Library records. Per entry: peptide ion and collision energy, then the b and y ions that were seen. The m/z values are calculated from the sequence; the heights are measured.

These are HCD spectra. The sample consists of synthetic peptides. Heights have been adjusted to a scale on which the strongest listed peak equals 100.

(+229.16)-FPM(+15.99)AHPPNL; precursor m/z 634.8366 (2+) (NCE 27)
892.435|2.0 "y(8)"
829.423|35.0 "b(5)"
692.364|4.0 "b(4)"
621.327|1.0 "b(3)"
577.309|1.0 "y(5)"
569.289|6.0 "b(8) 2+"
463.741|5.0 "b(6) 2+"
440.250|100.0 "y(4)"
415.215|12.0 "b(5) 2+"
377.239|7.0 "b(1)"
343.198|7.0 "y(3)"

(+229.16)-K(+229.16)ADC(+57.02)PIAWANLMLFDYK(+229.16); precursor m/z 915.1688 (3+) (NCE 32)
1343.723|10.5 "y(9)"
1272.686|15.8 "y(8)"
1214.697|10.5 "b(7)"
1158.643|10.5 "y(7)"
1143.660|5.3 "b(6)"
1045.559|31.6 "y(6)"
972.036|5.3 "b(13) 2+"
849.974|68.4 "b(11) 2+"
801.434|52.6 "y(4)"
793.432|84.2 "b(10) 2+"
773.492|10.5 "b(3)"
736.410|68.4 "b(9) 2+"
700.892|36.8 "b(8) 2+"
654.366|26.3 "y(3)"
607.852|100.0 "b(7) 2+"
572.333|52.6 "b(6) 2+"
539.339|47.4 "y(2)"
515.791|10.5 "b(5) 2+"
467.265|15.8 "b(4) 2+"
387.250|36.8 "b(3) 2+"
376.276|42.1 "y(1)"

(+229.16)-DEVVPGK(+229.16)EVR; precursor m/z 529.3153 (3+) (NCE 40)
1241.741|1.0 "y(9)"
1112.699|3.0 "y(8)"
1013.630|10.0 "y(7)"
914.562|57.0 "y(6)"
826.451|2.0 "b(6)"
817.509|6.0 "y(5)"
706.414|18.0 "b(9) 2+"
672.377|56.0 "b(4)"
656.879|51.0 "b(8) 2+"
621.374|23.0 "y(9) 2+"
592.358|16.0 "b(7) 2+"
573.308|99.0 "b(3)"
556.853|11.0 "y(8) 2+"
507.319|11.0 "y(7) 2+"
474.240|90.0 "b(2)"
457.785|36.0 "y(6) 2+"
409.258|2.0 "y(5) 2+"
403.230|3.0 "y(3)"
380.748|1.0 "y(4) 2+"
345.197|30.0 "b(1)"
274.187|100.0 "y(2)"
175.119|71.0 "y(1)"

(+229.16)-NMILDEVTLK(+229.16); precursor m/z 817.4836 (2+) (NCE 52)
945.491|2.0 "b(6)"
816.449|9.0 "b(5)"
701.422|2.0 "b(4)"
590.407|2.0 "y(3)"
588.338|11.0 "b(3)"
489.360|4.0 "y(2)"
475.254|39.0 "b(2)"
376.276|15.0 "y(1)"
344.213|100.0 "b(1)"

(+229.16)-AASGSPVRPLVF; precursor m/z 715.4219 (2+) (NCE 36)
1165.689|2.0 "b(10)"
1129.636|55.0 "y(11)"
1058.599|39.0 "y(10)"
971.567|21.0 "y(9)"
955.552|6.0 "b(8)"
914.546|9.0 "y(8)"
827.514|22.0 "y(7)"
799.451|31.0 "b(7)"
730.461|3.0 "y(6)"
632.882|39.0 "b(11) 2+"
631.393|7.0 "y(5)"
603.330|100.0 "b(5)"
583.348|24.0 "b(10) 2+"
526.806|5.0 "b(9) 2+"
516.298|18.0 "b(4)"
478.280|74.0 "b(8) 2+"
475.292|15.0 "y(4)"
459.276|15.0 "b(3)"
372.244|28.0 "b(2)"
301.207|45.0 "b(1)"
265.155|10.0 "y(2)"
166.086|4.0 "y(1)"

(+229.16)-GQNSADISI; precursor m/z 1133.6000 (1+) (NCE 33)
1002.505|14.0 "b(8)"
915.473|26.0 "b(7)"
802.389|100.0 "b(6)"
687.362|11.0 "b(5)"
616.325|17.0 "b(4)"
529.293|14.0 "b(3)"
415.250|12.0 "b(2)"
287.192|7.0 "b(1)"

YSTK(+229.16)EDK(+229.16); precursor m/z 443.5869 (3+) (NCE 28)
620.345|44.0 "y(3)"
583.345|100.0 "y(6) 2+"
539.829|99.0 "y(5) 2+"
491.303|33.0 "y(2)"
489.305|47.0 "y(4) 2+"
376.276|58.0 "y(1)"
355.208|2.0 "b(4) 2+"
251.103|15.0 "b(2)"

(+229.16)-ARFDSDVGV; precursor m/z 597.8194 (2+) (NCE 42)
921.463|13.0 "b(6)"
806.436|1.0 "b(5)"
719.404|4.0 "b(4)"
539.280|4.0 "b(8) 2+"
510.769|3.0 "b(7) 2+"
461.235|100.0 "b(6) 2+"
457.308|2.0 "b(2)"
403.722|5.0 "b(5) 2+"
360.206|41.0 "b(4) 2+"
301.207|3.0 "b(1)"
175.108|13.0 "y(2)"
118.086|8.0 "y(1)"

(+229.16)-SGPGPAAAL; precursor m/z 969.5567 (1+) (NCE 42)
838.462|3.0 "b(8)"
767.425|15.0 "b(7)"
696.388|39.0 "b(6)"
625.351|12.0 "b(5)"
596.340|3.0 "y(7)"
528.298|71.0 "b(4)"
471.276|15.0 "b(3)"
442.266|5.0 "y(5)"
374.224|100.0 "b(2)"
317.202|76.0 "b(1)"
274.176|1.0 "y(3)"
203.139|3.0 "y(2)"
132.102|2.0 "y(1)"

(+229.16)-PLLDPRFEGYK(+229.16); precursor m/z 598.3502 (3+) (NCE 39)
872.472|5.0 "y(5)"
725.403|2.0 "y(4)"
668.418|59.0 "b(4)"
596.361|7.0 "y(3)"
563.316|100.0 "y(7) 2+"
553.391|7.0 "b(3)"
539.339|2.0 "y(2)"
514.790|1.0 "y(6) 2+"
440.307|8.0 "b(2)"
376.276|8.0 "y(1)"

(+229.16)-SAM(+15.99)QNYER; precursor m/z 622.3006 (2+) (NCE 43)
940.440|5.0 "b(6)"
777.376|7.0 "b(5)"
709.326|16.0 "y(5)"
663.333|4.0 "b(4)"
581.268|10.0 "y(4)"
535.275|11.0 "b(3)"
467.225|9.0 "y(3)"
388.239|37.0 "b(2)"
317.202|34.0 "b(1)"
304.162|7.0 "y(2)"
175.119|100.0 "y(1)"

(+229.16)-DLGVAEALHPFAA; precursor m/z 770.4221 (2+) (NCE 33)
1135.631|21.0 "b(9)"
998.572|100.0 "b(8)"
885.488|93.0 "b(7)"
814.451|38.0 "b(6)"
726.393|11.0 "y(7)"
725.898|13.0 "b(12) 2+"
690.380|18.0 "b(11) 2+"
685.408|18.0 "b(5)"
616.845|10.0 "b(10) 2+"
614.371|24.0 "b(4)"
568.319|40.0 "b(9) 2+"
542.272|5.0 "y(5)"
515.303|8.0 "b(3)"
458.281|7.0 "b(2)"
405.213|47.0 "y(4)"
345.197|10.0 "b(1)"
308.160|10.0 "y(3)"
161.092|2.0 "y(2)"

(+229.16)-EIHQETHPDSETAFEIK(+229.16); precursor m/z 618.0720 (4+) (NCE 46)
1104.564|5.0 "b(7)"
967.505|14.0 "b(6)"
866.457|20.0 "b(5)"
817.386|1.0 "b(12) 2+"
802.412|2.0 "y(12) 2+"
766.863|3.0 "b(11) 2+"
765.471|7.0 "y(4)"
737.414|15.0 "b(4)"
702.341|3.0 "b(10) 2+"
658.825|11.0 "b(9) 2+"
618.402|28.0 "y(3)"
609.356|31.0 "b(3)"
577.319|5.0 "y(8) 2+"
552.785|13.0 "b(7) 2+"
489.360|59.0 "y(2)"
484.256|10.0 "b(6) 2+"
472.297|34.0 "b(2)"
468.563|2.0 "b(10) 3+"
439.553|6.0 "b(9) 3+"
433.732|16.0 "b(5) 2+"
376.276|100.0 "y(1)"
369.211|14.0 "b(4) 2+"
359.213|33.0 "b(1)"
305.182|5.0 "b(3) 2+"